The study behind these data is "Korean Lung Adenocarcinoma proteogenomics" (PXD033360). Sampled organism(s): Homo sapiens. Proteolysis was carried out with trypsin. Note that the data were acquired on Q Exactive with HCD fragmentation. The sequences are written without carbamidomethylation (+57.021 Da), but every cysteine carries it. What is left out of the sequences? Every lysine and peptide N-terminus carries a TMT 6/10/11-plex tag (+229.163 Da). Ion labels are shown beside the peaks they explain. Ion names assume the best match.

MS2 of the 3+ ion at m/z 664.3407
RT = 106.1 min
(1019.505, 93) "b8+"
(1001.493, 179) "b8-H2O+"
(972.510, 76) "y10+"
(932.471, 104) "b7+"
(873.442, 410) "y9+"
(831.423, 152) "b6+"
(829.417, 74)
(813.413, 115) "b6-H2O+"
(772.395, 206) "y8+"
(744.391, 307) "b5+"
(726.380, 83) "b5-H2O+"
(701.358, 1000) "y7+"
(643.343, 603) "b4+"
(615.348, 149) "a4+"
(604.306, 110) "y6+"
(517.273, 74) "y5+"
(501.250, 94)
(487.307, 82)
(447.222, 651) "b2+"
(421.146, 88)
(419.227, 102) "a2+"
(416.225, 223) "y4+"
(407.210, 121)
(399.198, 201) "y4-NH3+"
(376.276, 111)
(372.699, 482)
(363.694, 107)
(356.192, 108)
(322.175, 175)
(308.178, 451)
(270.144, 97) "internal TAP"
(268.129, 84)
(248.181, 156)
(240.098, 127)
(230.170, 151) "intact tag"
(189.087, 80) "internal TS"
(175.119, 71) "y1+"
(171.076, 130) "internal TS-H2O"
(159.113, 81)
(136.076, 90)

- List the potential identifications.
  GCPVTSTSVTAPSTPSGR, secure

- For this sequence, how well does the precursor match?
  The computed m/z is 664.3404; the error is therefore +0.5 ppm.

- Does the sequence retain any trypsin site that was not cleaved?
  No missed cleavages.

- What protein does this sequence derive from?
  Mucin-5AC (MUC5AC, P98088), residues 3623 to 3640.